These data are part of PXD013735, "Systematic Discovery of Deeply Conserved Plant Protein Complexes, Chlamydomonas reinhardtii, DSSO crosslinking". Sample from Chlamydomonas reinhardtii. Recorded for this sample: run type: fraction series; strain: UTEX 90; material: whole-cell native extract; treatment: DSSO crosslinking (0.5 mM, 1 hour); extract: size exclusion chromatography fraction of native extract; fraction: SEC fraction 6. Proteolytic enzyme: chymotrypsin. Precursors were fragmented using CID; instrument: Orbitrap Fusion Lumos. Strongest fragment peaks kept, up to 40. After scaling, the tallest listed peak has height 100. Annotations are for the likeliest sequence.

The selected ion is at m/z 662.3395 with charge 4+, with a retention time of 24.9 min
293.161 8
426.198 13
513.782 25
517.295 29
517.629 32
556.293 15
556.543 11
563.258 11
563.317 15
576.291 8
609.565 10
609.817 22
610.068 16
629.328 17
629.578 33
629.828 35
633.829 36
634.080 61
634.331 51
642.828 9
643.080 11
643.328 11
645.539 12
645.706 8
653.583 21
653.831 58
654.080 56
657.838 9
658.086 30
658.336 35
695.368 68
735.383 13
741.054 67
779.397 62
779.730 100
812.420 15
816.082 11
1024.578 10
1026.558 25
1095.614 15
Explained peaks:
mz,ion
779.730,y(22) 3+ isotope
695.368,y(20) 3+
741.054,y(21) 3+
779.397,y(22) 3+
634.080,y(24) 4+ isotope
634.331,y(24) 4+ 2nd isotope
633.829,y(24) 4+
658.336,parent-NH3 4+ isotope
517.629,y(14) 3+ isotope
658.086,parent-NH3 4+
517.295,y(14) 3+
609.817,y(23) 4+ isotope
610.068,y(23) 4+ 2nd isotope
812.420,y(23) 3+
426.198,b(4)
563.258,b(5)
609.565,y(23) 4+
657.838,parent-H2O 4+
293.161,b(3)-H2O
Proposed peptide: NPVDHPHGGGEGRAPIGRSRPVTPW, probability 60%
Observed mass: 2645.329 Da